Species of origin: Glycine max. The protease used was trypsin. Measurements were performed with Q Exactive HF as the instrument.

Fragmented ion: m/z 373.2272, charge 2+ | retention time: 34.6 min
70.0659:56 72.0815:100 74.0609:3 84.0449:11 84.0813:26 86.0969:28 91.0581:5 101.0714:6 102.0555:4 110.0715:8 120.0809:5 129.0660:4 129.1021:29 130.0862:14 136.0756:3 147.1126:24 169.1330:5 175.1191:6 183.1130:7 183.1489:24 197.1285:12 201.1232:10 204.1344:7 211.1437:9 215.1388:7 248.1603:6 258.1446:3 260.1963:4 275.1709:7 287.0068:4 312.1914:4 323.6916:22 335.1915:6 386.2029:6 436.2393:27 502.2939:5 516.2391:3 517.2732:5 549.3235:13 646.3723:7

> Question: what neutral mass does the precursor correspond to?
It is 744.440 Da, since (m/z − 1.00728) × 2 gives that value.

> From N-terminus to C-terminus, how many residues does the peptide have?
7 amino acid residues.

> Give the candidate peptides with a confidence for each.
1) VPITSTK (prob. 0.99)

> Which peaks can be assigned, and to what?
70.0659 [Imm-P], 72.0815 [Imm-V], 74.0609 [Imm-T], 84.0813 [Imm-K-NH3], 86.0969 [Imm-L/I], 129.1021 [y1-H2O], 130.0862 [y1-NH3], 147.1126 [y1], 169.1330 [a2], 183.1489 [internal PI-CO], 197.1285 [b2], 211.1437 [internal PI], 215.1388 [internal IT], 248.1603 [y2], 312.1914 [internal PIT], 323.6916 [y6^2+], 335.1915 [y3], 436.2393 [y4], 549.3235 [y5], 646.3723 [y6]

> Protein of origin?
Carboxypeptidase (LOC100783864, I1LNY6), residues 415 to 421; number of other genes with the same peptide: 1.

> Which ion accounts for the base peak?
It is Imm-V at m/z 72.0815: the immonium ion of valine.

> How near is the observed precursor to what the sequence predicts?
m/z calculated: 373.2264. Resulting error: +2.3 ppm.